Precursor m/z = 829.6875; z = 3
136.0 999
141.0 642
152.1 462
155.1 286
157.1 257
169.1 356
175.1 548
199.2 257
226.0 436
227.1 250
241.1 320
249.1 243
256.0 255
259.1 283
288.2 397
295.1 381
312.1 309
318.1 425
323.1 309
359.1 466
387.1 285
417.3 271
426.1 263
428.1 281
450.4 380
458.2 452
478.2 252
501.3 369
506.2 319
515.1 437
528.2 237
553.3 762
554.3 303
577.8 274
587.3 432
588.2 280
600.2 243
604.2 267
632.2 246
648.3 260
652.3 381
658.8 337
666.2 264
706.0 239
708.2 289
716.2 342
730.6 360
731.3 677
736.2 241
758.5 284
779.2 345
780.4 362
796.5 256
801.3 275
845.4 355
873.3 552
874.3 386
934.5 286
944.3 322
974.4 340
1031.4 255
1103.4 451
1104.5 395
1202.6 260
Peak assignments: 175.1 is y1+; 288.2 is y2+; 359.1 is y3+; 458.2 is y4+; 587.3 is y5+; 716.2 is y6+; 845.4 is y7+; 974.4 is y8+; 1103.4 is y9+; 1202.6 is y10+; 428.1 is b8++; 157.1 is y1-H2O+; 666.2 is y11-H2O++; 387.1 is a4+; 708.2 is b7-H2O+ or b14-H3PO4++; 1104.5 is y9+ 13C
Proposed sequence: ELGDS(+79.97)SGEGPEFVEEEEEVALR
Match confidence: 45%
Close rivals: ELGDSS(+79.97)GEGPEFVEEEEEVALR (confidence 45%)
Protein match: Chromodomain-helicase-DNA-binding protein 4 (Chd4, Q6PDQ2) | Position in protein: 74-95 | Precursor neutral mass: 2486.041 Da

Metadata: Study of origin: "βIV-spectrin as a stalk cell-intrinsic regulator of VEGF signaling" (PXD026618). Species: Mus musculus. Recorded for this sample: material: endothelial cells; extract: phosphopeptide enrichment, TiO2. Recorded on Orbitrap Fusion Lumos. Low-resolution MS/MS; allow 0.5 m/z on fragment masses.